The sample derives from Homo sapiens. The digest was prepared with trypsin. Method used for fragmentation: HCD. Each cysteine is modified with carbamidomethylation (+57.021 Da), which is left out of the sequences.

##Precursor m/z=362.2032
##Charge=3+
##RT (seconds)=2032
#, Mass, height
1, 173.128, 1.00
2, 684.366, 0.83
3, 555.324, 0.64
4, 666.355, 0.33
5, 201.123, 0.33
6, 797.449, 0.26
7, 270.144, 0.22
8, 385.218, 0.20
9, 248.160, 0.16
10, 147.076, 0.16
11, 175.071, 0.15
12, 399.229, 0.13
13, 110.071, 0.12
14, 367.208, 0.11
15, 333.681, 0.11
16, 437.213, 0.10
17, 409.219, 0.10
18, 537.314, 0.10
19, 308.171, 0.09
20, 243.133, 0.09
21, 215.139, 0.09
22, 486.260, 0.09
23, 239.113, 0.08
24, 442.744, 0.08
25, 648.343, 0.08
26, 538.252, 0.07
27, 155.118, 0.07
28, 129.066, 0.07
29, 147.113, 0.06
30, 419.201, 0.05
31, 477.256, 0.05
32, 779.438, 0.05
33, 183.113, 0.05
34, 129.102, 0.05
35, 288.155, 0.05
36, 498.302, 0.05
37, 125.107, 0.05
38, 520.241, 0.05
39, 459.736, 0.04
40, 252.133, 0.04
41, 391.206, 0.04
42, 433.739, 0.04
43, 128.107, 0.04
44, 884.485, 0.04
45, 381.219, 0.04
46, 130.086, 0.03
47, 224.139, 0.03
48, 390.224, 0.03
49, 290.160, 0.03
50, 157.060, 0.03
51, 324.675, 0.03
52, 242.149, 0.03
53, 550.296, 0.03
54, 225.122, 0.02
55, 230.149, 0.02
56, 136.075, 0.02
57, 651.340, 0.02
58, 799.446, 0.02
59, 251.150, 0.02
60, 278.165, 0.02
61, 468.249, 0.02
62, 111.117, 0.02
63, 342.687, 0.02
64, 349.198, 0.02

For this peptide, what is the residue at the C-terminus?
Lysine, written K.

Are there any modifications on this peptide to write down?
None.

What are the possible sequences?
LSSLEGLHTK
Match confidence: very high
Not ruled out: n/a

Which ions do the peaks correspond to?
147.113 -> y1+; 248.160 -> y2+; 385.218 -> y3+; 498.302 -> y4+; 555.324 -> y5+; 278.165 -> y5++; 684.366 -> y6+; 342.687 -> y6++; 797.449 -> y7+; 399.229 -> y7++; 884.485 -> y8+; 442.744 -> y8++; 486.260 -> y9++; 201.123 -> b2+; 288.155 -> b3+; 129.102 -> y1-H2O+; 130.086 -> y1-NH3+; 230.149 -> y2-H2O+; 367.208 -> y3-H2O+; 537.314 -> y5-H2O+; 666.355 -> y6-H2O+; 333.681 -> y6-H2O++; 779.438 -> y7-H2O+; 390.224 -> y7-H2O++; 433.739 -> y8-H2O++; 477.256 -> y9-H2O++; 183.113 -> b2-H2O+; 270.144 -> b3-H2O+; 173.128 -> a2+; 147.076 -> internal SS-CO; 157.060 -> internal SS-H2O; 175.071 -> internal SS; 215.139 -> internal LE-CO; 225.122 -> internal LE-H2O; 239.113 -> internal HT; 243.133 -> internal LE; 251.150 -> internal LH; 308.171 -> internal GLH; 409.219 -> internal GLHT; 437.213 -> internal EGLH; 110.071 -> immonium H

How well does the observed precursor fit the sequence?
The m/z calculates to 362.2048, so the error is -4.3 ppm.

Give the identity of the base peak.
That's a2+ at m/z 173.128, in other words the first 2 residues (LS), charge 1+, minus CO.

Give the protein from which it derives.
Nischarin (NISCH, Q9Y2I1), residues 344 to 353.